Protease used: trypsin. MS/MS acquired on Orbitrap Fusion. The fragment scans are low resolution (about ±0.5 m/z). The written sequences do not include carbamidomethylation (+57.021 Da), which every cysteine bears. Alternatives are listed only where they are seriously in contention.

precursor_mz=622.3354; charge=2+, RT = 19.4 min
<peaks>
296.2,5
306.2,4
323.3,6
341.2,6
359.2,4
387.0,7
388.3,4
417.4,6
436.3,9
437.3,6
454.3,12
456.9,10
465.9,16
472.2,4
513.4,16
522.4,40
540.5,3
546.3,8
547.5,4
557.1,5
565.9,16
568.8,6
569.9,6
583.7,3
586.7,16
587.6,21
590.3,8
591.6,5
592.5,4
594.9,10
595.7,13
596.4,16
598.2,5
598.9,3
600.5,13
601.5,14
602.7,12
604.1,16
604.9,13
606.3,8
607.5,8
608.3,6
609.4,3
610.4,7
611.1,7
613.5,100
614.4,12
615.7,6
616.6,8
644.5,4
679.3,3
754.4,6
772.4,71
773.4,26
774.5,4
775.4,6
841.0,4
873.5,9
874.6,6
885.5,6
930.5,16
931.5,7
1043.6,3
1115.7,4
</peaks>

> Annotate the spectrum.
417.4 (y3), 546.3 (y4), 772.4 (y6), 873.5 (y7), 930.5 (y8), 465.9 (y8²⁺), 1043.6 (y9), 522.4 (y9²⁺), 565.9 (y10²⁺), 472.2 (b5), 754.4 (y6-H2O), 456.9 (y8-H2O²⁺), 513.4 (y9-H2O²⁺), 296.2 (b3-H2O), 454.3 (b5-H2O), 613.5 (precursor-H2O²⁺), 773.4 (y6 13C), 874.6 (y7 13C), 931.5 (y8 13C)

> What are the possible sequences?
LSIGTPEENRK, probability 0.99

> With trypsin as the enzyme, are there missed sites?
1, located after R10.

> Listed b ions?
b5.